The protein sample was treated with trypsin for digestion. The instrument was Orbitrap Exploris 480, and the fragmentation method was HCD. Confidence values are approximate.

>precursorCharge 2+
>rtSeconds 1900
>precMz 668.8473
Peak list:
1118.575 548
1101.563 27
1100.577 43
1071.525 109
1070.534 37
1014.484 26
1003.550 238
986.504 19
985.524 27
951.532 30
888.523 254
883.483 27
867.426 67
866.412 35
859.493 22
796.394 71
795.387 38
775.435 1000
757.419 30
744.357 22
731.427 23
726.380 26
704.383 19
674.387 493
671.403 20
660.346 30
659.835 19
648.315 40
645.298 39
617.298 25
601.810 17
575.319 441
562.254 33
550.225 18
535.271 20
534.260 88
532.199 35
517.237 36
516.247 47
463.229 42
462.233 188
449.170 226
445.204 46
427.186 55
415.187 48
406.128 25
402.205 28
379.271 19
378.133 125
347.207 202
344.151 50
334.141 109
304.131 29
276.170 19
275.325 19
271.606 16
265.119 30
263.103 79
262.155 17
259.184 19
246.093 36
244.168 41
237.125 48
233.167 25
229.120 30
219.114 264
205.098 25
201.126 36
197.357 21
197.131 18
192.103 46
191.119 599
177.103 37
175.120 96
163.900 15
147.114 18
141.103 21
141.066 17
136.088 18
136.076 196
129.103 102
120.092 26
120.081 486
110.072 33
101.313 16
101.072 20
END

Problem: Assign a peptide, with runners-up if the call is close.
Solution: AFDDLTVLDATR (0.99)

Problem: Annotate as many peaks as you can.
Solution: 120.081: imm F; 175.120: y_1; 191.119: a_2; 201.126: internal TV; 219.114: b_2; 229.120: internal DL; 263.103: internal FD; 276.170: y_2; 334.141: b_3; 347.207: y_3; 378.133: internal FDD; 445.204: y_4-NH3; 449.170: b_4; 462.233: y_4; 534.260: a_5; 562.254: b_5; 575.319: y_5; 645.298: b_6-H2O; 659.835: parent-H2O^2+; 674.387: y_6; 744.357: b_7-H2O; 757.419: y_7-H2O; 775.435: y_7; 888.523: y_8; 1003.550: y_9; 1118.575: y_10

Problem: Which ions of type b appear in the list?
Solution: b2, b3, b4 and b5.

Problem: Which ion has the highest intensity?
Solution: The ion y_7 gives the peak at m/z 775.435; it corresponds to the last 7 residues (TVLDATR), charge 1+.

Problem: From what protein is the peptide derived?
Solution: 4Fe-4S ferredoxin-type domain-containing protein (C3Y92_14640, A0A4P6HNZ1, Solidesulfovibrio carbinolicus), residues 69 to 80.

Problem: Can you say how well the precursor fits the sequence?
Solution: Referenced to the computed m/z of 668.8408, the error is +9.7 ppm.